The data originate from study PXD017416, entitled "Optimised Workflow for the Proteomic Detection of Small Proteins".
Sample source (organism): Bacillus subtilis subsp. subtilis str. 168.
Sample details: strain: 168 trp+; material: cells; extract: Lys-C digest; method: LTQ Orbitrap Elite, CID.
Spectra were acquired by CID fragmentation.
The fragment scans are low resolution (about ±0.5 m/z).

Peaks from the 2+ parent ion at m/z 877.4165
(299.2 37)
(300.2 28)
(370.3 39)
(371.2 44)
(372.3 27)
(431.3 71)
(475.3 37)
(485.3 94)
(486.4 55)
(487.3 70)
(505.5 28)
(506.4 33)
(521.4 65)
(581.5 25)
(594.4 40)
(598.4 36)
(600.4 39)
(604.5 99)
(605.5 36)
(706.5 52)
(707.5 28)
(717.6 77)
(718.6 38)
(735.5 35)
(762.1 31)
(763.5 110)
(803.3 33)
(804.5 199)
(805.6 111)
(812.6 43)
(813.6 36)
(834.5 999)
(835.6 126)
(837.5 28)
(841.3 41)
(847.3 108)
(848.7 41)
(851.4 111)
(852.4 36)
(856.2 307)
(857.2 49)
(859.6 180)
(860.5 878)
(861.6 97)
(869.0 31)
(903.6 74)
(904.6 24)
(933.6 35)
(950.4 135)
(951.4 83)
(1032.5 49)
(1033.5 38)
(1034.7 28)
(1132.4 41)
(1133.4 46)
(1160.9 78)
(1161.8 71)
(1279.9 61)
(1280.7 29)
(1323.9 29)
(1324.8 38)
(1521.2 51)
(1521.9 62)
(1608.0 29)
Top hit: (carb)-SDNAYQEVSLEQLSK
Confidence in the match: fairly confident, 85%
Runners-up: none of these, doubtful, 15%
PTMs: carbamylation on the N-terminus
Theoretical neutral mass: 1752.8166 Da
Precursor mass error: +1.0 ppm
Backbone bonds with an ion: 8 of 14
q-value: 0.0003
Observed mass: 1752.818 Da
Order not shown by the fragments: D2-A4, Q6-E7, Q12-K15
Peaks accounted for: y4 = 475.3, y5 +E = 604.5, y6 +L = 717.6, y7 +S = 804.5, y8 +V = 903.6, y11 +YQE = 1323.9, y14 2+ +DNA = 812.6, b4 = 431.3, b5 +Y = 594.4, b7 +QE = 851.4, b8 +V = 950.4, b7-NH3 = 834.5, b8-NH3 = 933.6, y5 iso1 = 605.5, y6 iso1 = 718.6, y7 iso1 = 805.6, b7-NH3 iso1 = 835.6, b7 iso1 = 852.4, y8 iso1 = 904.6, b8 iso1 = 951.4